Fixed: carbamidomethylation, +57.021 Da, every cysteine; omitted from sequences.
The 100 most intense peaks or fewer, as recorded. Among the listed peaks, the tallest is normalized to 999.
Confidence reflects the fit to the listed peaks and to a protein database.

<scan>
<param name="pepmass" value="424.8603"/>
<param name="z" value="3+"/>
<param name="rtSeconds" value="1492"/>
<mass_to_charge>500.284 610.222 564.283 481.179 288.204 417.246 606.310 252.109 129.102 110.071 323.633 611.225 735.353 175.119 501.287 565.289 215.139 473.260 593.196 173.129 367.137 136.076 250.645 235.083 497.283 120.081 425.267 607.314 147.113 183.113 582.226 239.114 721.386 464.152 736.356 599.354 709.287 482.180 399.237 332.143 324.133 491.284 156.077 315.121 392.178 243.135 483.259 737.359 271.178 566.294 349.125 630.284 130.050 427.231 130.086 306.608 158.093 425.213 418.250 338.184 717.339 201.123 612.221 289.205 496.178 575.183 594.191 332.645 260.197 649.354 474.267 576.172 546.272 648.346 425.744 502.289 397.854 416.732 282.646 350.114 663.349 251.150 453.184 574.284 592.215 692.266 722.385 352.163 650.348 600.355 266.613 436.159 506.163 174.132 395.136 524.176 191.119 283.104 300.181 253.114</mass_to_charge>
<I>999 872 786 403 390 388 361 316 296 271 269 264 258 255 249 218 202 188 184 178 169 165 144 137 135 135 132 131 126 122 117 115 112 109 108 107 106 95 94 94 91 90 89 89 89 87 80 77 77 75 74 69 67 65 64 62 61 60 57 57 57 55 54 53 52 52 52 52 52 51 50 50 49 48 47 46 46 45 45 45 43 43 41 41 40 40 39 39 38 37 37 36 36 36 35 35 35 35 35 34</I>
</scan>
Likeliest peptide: NHDNEVM(+15.99)ELR, 99%
Mods: oxidation on M7
Calculated monoisotopic mass: 1271.5564 Da
Explained intensity: 60%
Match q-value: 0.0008
Neutral mass: 1271.559 Da
Peaks accounted for: 110.071 imm H; 158.093 y1-NH3; 175.119 y1; 215.139 int. EL-CO; 235.083 b2-NH3; 243.135 int. EL; 250.645 y4-CH4SO++; 251.150 y4-CH4SO++ iso1; 252.109 b2; 253.114 b2 iso1; 271.178 y2-NH3; 282.646 y4++; 288.204 y2; 289.205 y2 iso1; 349.125 b3-H2O; 350.114 b3-NH3; 367.137 b3; 399.237 y3-H2O; 417.246 y3; 418.250 y3 iso1; 453.184 a4; 464.152 b4-NH3; 481.179 b4; 482.180 b4 iso1; 496.178 int. HDNE; 500.284 y4-CH4SO; 501.287 y4-CH4SO iso1; 502.289 y4-CH4SO iso2; 546.272 y4-H2O; 564.283 y4; 565.289 y4 iso1; 566.294 y4 iso2; 582.226 a5; 592.215 b5-H2O; 593.196 b5-NH3; 599.354 y5-CH4SO; 600.355 y5-CH4SO iso1; 610.222 b5; 611.225 b5 iso1; 663.349 y5; 692.266 b6-NH3; 709.287 b6

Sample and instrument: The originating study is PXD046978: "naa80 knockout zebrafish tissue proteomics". The sample is from Danio rerio. Sample details: material: gut; genotype: wild type. Enzyme used for proteolysis: trypsin. Instrument: Orbitrap Exploris 480 (fragmentation by HCD).